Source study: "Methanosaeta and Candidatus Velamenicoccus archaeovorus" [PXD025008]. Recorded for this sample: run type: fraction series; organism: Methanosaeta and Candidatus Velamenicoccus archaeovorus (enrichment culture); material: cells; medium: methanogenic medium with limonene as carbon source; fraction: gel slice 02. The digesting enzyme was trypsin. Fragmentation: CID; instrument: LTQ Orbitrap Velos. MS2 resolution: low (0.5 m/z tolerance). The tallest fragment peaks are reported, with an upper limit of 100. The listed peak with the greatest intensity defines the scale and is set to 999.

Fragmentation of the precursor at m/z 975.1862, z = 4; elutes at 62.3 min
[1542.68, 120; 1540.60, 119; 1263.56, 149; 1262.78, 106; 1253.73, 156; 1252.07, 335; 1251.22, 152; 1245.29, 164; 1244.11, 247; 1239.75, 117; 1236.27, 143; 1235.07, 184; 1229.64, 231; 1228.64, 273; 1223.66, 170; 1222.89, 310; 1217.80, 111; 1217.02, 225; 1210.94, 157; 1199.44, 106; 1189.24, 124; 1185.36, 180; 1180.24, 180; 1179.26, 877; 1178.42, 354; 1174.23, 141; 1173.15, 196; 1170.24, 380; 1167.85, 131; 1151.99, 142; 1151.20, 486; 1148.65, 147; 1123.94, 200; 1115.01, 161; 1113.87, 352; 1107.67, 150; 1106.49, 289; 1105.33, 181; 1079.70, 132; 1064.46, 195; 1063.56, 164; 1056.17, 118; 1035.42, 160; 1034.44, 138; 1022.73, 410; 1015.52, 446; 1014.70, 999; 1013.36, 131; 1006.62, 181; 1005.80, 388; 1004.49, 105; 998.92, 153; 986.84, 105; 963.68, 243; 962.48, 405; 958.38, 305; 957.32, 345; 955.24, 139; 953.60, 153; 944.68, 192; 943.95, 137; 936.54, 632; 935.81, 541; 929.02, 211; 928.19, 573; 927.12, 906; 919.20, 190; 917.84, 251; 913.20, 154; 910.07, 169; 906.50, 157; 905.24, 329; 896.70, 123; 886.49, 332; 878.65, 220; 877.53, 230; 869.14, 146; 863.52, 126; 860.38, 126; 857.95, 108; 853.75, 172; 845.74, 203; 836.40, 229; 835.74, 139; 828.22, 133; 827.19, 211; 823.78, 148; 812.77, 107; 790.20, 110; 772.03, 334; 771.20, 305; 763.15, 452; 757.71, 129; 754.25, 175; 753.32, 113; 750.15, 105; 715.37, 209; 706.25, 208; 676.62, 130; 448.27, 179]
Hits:
  DVSENTEYDKM[Oxidation]TIQTVTADSIMM[Oxidation]NNEDNDITLSK (0.60)
  DVSENTEYDKM[Oxidation]TIQTVTADSIM[Oxidation]MNNEDNDITLSK (0.35)
The fragments leave the site open.
Labelled peaks, taking the likeliest candidate: 448.27: y4, 715.37: b12²⁺, 772.03: b13²⁺, 886.49: b15²⁺, 905.24: y8, 935.81: b16²⁺, 1014.70: y18²⁺, 1034.44: y9, 1035.42: b9-H2O, 1079.70: b19²⁺, 1148.65: y10, 1178.42: y21²⁺, 1235.07: y22²⁺, 1262.78: y11, 1540.60: y13, 1542.68: b13